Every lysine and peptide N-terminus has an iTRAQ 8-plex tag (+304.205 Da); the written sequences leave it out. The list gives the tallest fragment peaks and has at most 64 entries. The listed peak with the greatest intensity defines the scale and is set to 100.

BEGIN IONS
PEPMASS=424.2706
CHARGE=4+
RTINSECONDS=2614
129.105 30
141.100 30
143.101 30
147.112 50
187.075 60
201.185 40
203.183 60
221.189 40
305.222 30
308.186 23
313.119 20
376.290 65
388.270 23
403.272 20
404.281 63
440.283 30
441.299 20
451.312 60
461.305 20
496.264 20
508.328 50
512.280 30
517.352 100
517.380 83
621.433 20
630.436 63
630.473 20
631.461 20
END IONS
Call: VLLLGSGELGK
Assignment confidence: confident, 99%
Molecular formula: C63[13C]14H136N18[15N]2O21
Precursor error: -3.9 ppm
Matched intensity: 38%
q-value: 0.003
Organism: Thermococcus eurythermalis
Precursor neutral mass: 1693.053 Da
Peak annotations: 517.35 [b2] | 376.29 [a1] | 630.44 [b3] | 404.28 [b1] | 451.31 [y1] | 508.33 [y2] | 621.43 [y3]

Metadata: This one is from Thermococcus eurythermalis. Recorded for this sample: strain: A501; material: cells; medium: Thermococcales rich medium; time: mid-exponential phase; mixed conditions: pH 4, pH 7 (control), pH 9; genome: CP008887-CP008888. The protein sample was treated with trypsin for digestion. Spectra from TripleTOF 5600.